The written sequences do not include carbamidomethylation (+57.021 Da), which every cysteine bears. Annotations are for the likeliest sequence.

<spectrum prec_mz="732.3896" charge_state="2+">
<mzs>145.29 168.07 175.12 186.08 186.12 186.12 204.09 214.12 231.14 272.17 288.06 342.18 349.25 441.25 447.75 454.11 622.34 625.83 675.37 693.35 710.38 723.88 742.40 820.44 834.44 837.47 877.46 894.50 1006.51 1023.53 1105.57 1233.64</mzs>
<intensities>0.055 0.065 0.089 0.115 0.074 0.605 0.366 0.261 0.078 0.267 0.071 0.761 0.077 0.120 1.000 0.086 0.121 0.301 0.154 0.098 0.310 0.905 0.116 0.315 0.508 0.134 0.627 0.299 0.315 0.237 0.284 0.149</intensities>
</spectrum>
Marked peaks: y1 = 175.12, a2 = 186.12, b2 = 214.12, y2 = 272.17, b3 = 342.18, b4 = 441.25, y8²⁺ = 447.75, y5-NH3 = 622.34, y11²⁺ = 625.83, y12²⁺ = 675.37, parent-NH3²⁺ = 723.88, y7-NH3 = 820.44, y7 = 837.47, y8-NH3 = 877.46, y8 = 894.50, y9-NH3 = 1006.51, y9 = 1023.53, y10-NH3 = 1105.57, y11-NH3 = 1233.64
Interpretation: NVQVEGPTPNRPR
Conf.: firm
Mods: none
Formula: C61H102N22O20
Calculated mass: 1462.7641 Da
Explained intensity: 78%
Bond coverage: 8 of 12
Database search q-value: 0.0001
From protein: Cytokine receptor common subunit beta (Csf2rb, P26955)
Observed mass: 1462.765 Da
Residues whose order the peaks leave open: P7-R11

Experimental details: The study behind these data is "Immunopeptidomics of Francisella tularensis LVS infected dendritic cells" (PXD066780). Proteolytic digestion was not part of the sample preparation. Tandem mass spectra were obtained on Q Exactive.